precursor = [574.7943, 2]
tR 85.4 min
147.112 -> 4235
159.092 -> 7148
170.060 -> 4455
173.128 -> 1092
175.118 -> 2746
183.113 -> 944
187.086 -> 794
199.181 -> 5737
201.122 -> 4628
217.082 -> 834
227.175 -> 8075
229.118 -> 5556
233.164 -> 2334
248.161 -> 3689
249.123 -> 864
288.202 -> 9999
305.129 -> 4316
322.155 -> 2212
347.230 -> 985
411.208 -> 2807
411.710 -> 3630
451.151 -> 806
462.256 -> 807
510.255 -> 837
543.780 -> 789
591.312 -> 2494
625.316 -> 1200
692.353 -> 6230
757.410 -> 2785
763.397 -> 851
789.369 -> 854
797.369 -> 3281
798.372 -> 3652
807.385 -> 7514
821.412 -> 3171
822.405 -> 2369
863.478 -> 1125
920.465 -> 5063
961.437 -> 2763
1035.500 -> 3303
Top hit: LDLDTSTDIR
Reliability: 0.70
Next best: LDIDTSTDIR (0.25)
The I/L forms fit the peaks equally well.
Precursor neutral mass: 1147.574 Da
Fragment matches (best match):
y1 175.118
a2 201.122
b2 229.118
y2 288.202
y5 591.312
y6 692.353
y7-H2O 789.369
y7 807.385
y8 920.465
y9 1035.500
Likely co-fragmented peptide: WYGDYDVTK (2+), giving y1 147.112, y2 248.161, y3 347.230, y4 462.256, y5 625.316, y7 797.369

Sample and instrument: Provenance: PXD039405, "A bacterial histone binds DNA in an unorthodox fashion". The sample: organism: Bdellovibrio bacteriovorus; material: cells; extract: whole cell extract; method: Q Exactive, HCD, 120 min gradient. The sample was digested using trypsin. How were the ions fragmented? By HCD.